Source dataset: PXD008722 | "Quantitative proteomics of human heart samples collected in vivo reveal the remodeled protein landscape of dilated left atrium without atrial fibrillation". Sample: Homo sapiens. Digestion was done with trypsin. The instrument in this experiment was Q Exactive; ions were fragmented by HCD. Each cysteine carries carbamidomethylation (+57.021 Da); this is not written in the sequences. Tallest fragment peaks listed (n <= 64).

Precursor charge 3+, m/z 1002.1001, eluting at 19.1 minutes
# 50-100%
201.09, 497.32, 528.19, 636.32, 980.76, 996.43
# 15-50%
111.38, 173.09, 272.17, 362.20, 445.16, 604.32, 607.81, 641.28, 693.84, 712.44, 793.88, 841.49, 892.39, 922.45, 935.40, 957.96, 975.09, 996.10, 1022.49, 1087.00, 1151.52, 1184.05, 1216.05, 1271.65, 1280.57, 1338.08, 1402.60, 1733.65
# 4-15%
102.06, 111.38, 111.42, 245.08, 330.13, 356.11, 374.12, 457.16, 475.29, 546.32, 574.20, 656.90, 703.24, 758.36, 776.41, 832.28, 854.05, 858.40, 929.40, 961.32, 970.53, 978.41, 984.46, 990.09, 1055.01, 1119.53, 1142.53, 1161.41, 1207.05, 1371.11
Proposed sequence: AEEDEEEEEAKEAEDGPM(ox)EESKPKPR
Estimated confidence: 99%
Molecular formula: C121H190N32O55S
Explained intensity: 78%
Bond coverage: 21 of 25
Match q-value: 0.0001
Protein match: Troponin T, cardiac muscle (TNNT2, P45379)
Protein positions: 53-78
Species: Homo sapiens
Neutral mass: 3003.278 Da
Order not fixed by the main ion series: P17-M18, S21-K22, P23-K24, P25-R26
Matched peaks: 272.17 -> y2+, 497.32 -> y4+, 712.44 -> y6+, 841.49 -> y7+, 970.53 -> y8+, 607.81 -> y10++, 636.32 -> y11++, 693.84 -> y12++, 758.36 -> y13++, 793.88 -> y14++, 858.40 -> y15++, 922.45 -> y16++, 957.96 -> y17++, 1022.49 -> y18++, 1087.00 -> y19++, 1151.52 -> y20++, 1216.05 -> y21++, 1280.57 -> y22++, 1338.08 -> y23++, 892.39 -> y23+++, 1402.60 -> y24++, 935.40 -> y24+++, 978.41 -> y25+++, 201.09 -> b2+, 330.13 -> b3+, 445.16 -> b4+, 574.20 -> b5+, 703.24 -> b6+, 832.28 -> b7+, 961.32 -> b8+, 1161.41 -> b10+, 1733.65 -> b15+, 604.32 -> y11-CH4SO++, 1055.01 -> y19-CH4SO++, 1119.53 -> y20-CH4SO++, 1142.53 -> y20-H2O++, 1184.05 -> y21-CH4SO++, 1207.05 -> y21-H2O++, 173.09 -> a2+, 980.76 -> parent-CH4SO+++, 996.10 -> parent-H2O+++, 996.43 -> parent-NH3+++, 245.08 -> internal ED, 356.11 -> internal EED-H2O, 374.12 -> internal EED, 102.06 -> imm(E)